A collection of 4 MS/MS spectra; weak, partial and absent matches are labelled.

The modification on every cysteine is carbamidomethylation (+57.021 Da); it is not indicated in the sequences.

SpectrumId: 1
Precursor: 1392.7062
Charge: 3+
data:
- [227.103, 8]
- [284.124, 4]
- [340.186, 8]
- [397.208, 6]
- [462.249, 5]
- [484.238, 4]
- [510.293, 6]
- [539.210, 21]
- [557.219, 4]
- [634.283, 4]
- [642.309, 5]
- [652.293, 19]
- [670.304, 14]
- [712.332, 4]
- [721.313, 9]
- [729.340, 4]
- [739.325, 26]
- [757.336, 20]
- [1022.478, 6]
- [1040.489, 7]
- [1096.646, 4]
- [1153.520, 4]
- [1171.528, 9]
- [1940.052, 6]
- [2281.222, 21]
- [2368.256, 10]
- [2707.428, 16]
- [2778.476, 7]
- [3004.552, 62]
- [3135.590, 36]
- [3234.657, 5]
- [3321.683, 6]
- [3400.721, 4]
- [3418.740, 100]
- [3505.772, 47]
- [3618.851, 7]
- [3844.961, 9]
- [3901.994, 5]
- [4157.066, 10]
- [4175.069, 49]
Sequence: EGSGPELSPSVMPEAPLESPPFPTKSPAFDLFNLVLSYK via the M+1 peak (high, 90%)
Fragment ions: 227.10: int(PE) | 284.12: int(GPE) | 340.19: int(PEL) | 397.21: y3 | 510.29: y4 | 539.21: b6-H2O | 557.22: b6 | 642.31: a7 | 652.29: b7-H2O | 670.30: b7 | 729.34: a8 | 739.33: b8-H2O | 757.34: b8 | 1022.48: b11-H2O | 1040.49: b11 | 1096.65: y9 | 1153.52: b12-H2O | 1171.53: b12 | 1940.05: y17 | 2281.22: y20 | 2368.26: y21 | 2707.43: y24 | 2778.48: y25 | 3004.55: y27 | 3135.59: y28 | 3234.66: y29 | 3321.68: y30 | 3400.72: y31-H2O | 3418.74: y31 | 3505.77: y32 | 3618.85: y33 | 3844.96: y35 | 3901.99: y36 | 4175.07: p

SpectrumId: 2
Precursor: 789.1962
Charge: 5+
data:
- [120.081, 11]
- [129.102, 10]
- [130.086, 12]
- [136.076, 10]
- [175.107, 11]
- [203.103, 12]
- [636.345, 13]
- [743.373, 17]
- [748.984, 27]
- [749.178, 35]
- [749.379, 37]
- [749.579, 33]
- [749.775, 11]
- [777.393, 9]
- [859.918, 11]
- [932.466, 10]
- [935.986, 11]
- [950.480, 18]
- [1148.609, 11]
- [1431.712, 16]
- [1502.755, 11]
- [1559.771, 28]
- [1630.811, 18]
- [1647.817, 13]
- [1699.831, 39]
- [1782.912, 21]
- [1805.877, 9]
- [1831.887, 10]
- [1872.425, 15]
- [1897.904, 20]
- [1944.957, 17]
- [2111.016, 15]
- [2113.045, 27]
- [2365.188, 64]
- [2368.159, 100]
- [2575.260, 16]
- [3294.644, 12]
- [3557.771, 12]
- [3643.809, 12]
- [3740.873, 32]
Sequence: RYCVRPNSGIIDAGASINVSVMLQPFDYDPNEKSK via the M+1 peak (low, 60%)
Fragment ions: 120.08: immonium F | 129.10: y1-H2O | 130.09: y1-NH3 | 136.08: immonium Y | 743.37: b13-NH3++ | 1431.71: b12 | 1502.76: b13 | 1559.77: b14 | 1630.81: b15 | 1699.83: b16-H2O | 1897.90: y16 | 1944.96: b18 | 2111.02: y18 | 2113.05: b20-H2O

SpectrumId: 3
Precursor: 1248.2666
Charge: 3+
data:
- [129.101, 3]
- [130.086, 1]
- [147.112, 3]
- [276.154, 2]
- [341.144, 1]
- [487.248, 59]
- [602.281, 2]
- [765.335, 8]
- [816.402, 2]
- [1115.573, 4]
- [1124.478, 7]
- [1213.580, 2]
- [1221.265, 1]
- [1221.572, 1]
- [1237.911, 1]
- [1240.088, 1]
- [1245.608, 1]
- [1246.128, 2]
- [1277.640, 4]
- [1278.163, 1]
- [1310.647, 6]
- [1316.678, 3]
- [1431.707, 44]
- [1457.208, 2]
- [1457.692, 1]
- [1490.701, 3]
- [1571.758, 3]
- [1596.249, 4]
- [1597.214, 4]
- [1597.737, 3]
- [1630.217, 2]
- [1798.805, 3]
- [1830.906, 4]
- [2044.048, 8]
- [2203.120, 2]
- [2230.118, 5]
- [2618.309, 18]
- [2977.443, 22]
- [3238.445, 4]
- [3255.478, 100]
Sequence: RYCVRPNSGIIDAGASINVSVM[Oxidation]LQ[Deamidated]PFDYDPNEK (moderate, 75%); or RYCVRPNSGIIDAGASINVSVM[Oxidation]LQPFDYDPNEK via the M+1 peak (very low, 15%)
Either deamidation, or the instrument picked a heavier isotope.
Fragment ions, assuming the first: 129.10: y1-H2O | 130.09: y1-NH3 | 147.11: y1 | 276.15: y2 | 341.14: int(PNE) | 487.25: y4 | 602.28: y5 | 765.34: y6 | 1115.57: b21++ | 1124.48: y9 | 1316.68: b11 | 1431.71: b12 | 1798.81: y15 | 1830.91: b17 | 2044.05: b19 | 2230.12: b21

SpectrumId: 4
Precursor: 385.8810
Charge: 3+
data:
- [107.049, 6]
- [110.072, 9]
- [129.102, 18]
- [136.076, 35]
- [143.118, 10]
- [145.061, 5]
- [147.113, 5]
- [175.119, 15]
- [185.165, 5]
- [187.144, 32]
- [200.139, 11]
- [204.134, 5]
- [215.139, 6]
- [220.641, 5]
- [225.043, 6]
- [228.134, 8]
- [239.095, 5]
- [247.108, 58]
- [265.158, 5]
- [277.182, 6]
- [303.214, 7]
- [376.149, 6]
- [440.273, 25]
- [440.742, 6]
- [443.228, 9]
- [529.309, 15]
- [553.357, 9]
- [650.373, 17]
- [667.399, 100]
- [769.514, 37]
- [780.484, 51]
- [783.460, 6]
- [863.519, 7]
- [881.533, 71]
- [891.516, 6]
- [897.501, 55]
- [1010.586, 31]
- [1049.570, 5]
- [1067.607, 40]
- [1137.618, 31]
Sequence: EYT[Dehydrated]INIHKR (moderate, 65%); or E[Dehydrated]YTINIHKR (very low, 20%)
These differ only in where the modification sits.
Fragment ions, assuming the first: 110.07: immonium H | 136.08: immonium Y | 175.12: y1 | 220.64: y3++ | 277.18: y4++ | 303.21: y2 | 376.15: b3 | 440.27: y3 | 553.36: y4 | 650.37: y5-NH3 | 667.40: y5 | 780.48: y6 | 863.52: y7

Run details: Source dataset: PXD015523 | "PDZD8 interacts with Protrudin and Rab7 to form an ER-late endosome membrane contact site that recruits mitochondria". Sample species: Homo sapiens. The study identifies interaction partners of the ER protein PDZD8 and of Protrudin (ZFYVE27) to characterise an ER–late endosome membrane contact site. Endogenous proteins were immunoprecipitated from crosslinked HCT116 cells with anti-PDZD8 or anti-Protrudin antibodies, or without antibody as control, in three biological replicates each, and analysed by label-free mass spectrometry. Protease: trypsin. Instrument for these spectra: Q Exactive Plus. Where isotope peaks gave a fragment's charge, it was converted to its singly charged m/z.